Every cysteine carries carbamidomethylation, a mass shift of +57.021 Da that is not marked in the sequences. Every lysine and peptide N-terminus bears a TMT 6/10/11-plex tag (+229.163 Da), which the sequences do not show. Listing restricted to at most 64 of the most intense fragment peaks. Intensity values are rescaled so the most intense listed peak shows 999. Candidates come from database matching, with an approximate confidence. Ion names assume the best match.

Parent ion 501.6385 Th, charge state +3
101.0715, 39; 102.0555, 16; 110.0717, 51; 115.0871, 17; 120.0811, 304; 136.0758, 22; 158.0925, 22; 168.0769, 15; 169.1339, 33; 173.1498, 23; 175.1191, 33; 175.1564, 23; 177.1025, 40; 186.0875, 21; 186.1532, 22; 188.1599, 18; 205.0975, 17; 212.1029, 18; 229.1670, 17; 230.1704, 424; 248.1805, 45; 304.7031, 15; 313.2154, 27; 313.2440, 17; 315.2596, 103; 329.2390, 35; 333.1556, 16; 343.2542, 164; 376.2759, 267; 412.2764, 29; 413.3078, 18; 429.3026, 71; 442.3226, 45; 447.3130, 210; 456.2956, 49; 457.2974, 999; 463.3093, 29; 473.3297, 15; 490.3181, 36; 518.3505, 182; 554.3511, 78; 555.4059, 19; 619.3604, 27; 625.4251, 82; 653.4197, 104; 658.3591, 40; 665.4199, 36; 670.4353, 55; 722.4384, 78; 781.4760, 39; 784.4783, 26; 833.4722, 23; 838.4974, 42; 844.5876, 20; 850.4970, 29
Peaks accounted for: imm(Q) 101.0715, imm(F) 120.0811, int. QG-CO 158.0925, int. GF-CO 177.1025, int. QG 186.0875, int. GF 205.0975, int. NP 212.1029, whole tag 230.1704, a1 315.2596, int. QGF 333.1556, b1 343.2542, y1 376.2759, a2 429.3026, y2 447.3130, b2 457.2974, y3 518.3505, b3 554.3511, a4 625.4251, b4 653.4197, y4 665.4199, y5 722.4384, b5 781.4760, y6-NH3 833.4722, b6 838.4974, y6 850.4970
Leading candidate: INPVQGFAAK
Certainty: secure, 99%
Mass error: -5.7 ppm
Bond coverage: 9 of 9
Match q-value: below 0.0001
Observed mass: 1501.894 Da

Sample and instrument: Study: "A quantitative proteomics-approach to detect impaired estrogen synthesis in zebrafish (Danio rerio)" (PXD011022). The sample material stems from Danio rerio. Recorded for this sample: material: testis; time: 21 days exposure. Protein digestion was performed with trypsin. Measured on Q Exactive.